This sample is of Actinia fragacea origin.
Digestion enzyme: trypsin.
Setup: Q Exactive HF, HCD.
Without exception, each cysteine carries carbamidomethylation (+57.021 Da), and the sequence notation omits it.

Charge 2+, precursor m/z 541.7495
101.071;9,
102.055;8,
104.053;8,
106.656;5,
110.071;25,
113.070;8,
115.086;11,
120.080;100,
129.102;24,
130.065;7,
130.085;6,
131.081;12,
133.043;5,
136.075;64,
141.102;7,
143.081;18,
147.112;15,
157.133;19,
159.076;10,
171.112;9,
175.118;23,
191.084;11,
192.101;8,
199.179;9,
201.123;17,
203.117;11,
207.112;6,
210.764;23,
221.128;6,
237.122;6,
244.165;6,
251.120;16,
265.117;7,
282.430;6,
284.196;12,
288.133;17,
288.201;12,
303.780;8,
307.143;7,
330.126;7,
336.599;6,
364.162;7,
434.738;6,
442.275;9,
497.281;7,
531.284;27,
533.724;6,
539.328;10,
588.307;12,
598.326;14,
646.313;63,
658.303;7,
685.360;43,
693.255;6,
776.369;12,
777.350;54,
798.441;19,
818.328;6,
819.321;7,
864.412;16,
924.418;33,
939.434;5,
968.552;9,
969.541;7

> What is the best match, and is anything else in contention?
{"GTFMDNELR": 0.99}

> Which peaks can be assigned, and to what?
102.055 imm(E); 104.053 imm(M); 120.080 imm(F); 131.081 a2; 159.076 b2; 175.118 y1; 288.133 b3-H2O; 288.201 y2; 531.284 y4; 646.313 y5; 777.350 y6; 924.418 y7

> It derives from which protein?
Uncharacterized protein LOC116298347 (LOC116298347, A0A6P8I421, Actinia tenebrosa), residues 322 to 330.

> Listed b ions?
b2.